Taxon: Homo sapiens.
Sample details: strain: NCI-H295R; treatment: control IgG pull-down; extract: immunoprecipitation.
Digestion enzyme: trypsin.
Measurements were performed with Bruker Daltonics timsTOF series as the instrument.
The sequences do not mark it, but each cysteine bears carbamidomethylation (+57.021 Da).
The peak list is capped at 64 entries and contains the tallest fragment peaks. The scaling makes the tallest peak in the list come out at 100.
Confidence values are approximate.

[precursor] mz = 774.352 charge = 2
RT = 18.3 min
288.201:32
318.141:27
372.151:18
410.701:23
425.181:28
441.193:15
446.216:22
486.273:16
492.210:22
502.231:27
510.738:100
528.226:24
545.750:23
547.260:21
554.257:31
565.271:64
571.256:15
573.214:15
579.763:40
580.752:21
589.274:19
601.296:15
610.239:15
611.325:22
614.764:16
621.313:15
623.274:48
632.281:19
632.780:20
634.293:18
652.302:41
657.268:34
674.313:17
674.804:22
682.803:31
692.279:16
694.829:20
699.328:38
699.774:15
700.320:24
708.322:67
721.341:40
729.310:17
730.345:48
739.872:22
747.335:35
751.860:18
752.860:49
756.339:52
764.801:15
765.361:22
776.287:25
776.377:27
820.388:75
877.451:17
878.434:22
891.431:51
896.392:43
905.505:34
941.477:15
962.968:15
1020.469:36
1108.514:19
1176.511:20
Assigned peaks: {"441.193": "y(4)", "528.226": "y(5)", "657.268": "y(6)", "896.392": "y(9)", "674.804": "y(13)++", "565.271": "b(5)", "652.302": "b(6)", "820.388": "b(8)", "410.701": "b(8)++", "891.431": "b(9)", "446.216": "b(9)++", "1020.469": "b(10)", "510.738": "b(10)++", "554.257": "b(11)++", "547.260": "b(5)-H2O", "634.293": "b(6)-H2O", "502.231": "b(10)-NH3++", "545.750": "b(11)-NH3++", "1176.511": "b(12)-H2O", "632.281": "b(13)-H2O++", "632.780": "b(13)-NH3++", "682.803": "b(14)-H2O++"}
Peptide call: QAHDLSPAAESSSTF [99%]
Modifications: none | Calculated mass: 1546.6900 Da | Intensity explained: 41% | Backbone bonds with an ion: 7 of 14 | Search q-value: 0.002 | Protein match: Supervillin (SVIL, O95425)